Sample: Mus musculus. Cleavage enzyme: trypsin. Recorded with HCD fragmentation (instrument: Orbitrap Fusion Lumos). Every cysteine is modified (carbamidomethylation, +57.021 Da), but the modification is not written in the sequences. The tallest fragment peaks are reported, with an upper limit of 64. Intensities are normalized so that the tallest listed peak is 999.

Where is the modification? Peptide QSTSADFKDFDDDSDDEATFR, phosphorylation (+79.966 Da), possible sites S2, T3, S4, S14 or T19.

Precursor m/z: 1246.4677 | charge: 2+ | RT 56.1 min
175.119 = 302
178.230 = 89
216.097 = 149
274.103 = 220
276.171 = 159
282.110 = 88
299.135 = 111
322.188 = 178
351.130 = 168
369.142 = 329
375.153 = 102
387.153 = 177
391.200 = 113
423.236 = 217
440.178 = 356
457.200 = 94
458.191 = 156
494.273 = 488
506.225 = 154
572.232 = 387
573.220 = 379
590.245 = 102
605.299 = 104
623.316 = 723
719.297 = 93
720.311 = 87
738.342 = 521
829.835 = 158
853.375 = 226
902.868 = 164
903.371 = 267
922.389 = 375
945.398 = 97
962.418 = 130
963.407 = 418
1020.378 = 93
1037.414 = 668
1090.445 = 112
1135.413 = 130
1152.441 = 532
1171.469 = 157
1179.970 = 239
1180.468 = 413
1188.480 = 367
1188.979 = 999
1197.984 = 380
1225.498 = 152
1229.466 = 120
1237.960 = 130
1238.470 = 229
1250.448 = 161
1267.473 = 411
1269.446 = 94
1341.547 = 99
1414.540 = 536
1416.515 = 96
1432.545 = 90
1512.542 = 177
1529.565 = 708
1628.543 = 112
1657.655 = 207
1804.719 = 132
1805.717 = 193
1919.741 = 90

The position is S14, as in QSTSADFKDFDDDS(+79.97)DDEATFR. Looking at y4+ at 494.273, y5+ at 623.316 and y6+ at 738.342, the match is with S14, not with T19. Compatible with b6+ at 590.245, y9+ at 1135.413 and y12+ at 1512.542: S14. Not compatible: S4. b6+ at 590.245, y9+ at 1135.413 and y12+ at 1512.542 can be explained by S14 but not by T3.

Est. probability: 0.90
Annotated peaks: 623.316 (y5+); 1529.565 (y13-H3PO4+); 1037.414 (y9-H3PO4+); 1414.540 (y12-H3PO4+); 1152.441 (y10-H3PO4+); 738.342 (y6+); 494.273 (y4+); 963.407 (b9-NH3+); 1267.473 (y11-H3PO4+); 572.232 (b6-H2O+); 573.220 (b6-NH3+); 922.389 (y8-H3PO4+); 175.119 (y1+); 903.371 (y15-H3PO4++ 13C); 1238.470 (precursor-NH3++ 13C); 853.375 (y7+); 274.103 (internal-SAD); 423.236 (y3+); 1657.655 (y14-H3PO4+); 1805.717 (y15-H3PO4+ 13C); 322.188 (y2+); 1512.542 (y12+); 387.153 (b4-NH3+); 902.868 (y15-H3PO4++); 276.171 (internal-FK); 458.191 (b5-NH3+); 506.225 (internal-DFKD); 1225.498 (b11-NH3+); 216.097 (b2+); 1804.719 (y15-H3PO4+); 1237.960 (precursor-NH3++); 962.418 (b9-H2O+); 1135.413 (y9+); 391.200 (internal-DFK); 299.135 (b3-H2O+); 605.299 (y5-H2O+); 375.153 (internal-TSAD); 590.245 (b6+); 457.200 (b5-H2O+); 1020.378 (y8+); 719.297 (b7-H2O+); 1919.741 (y16-H3PO4+)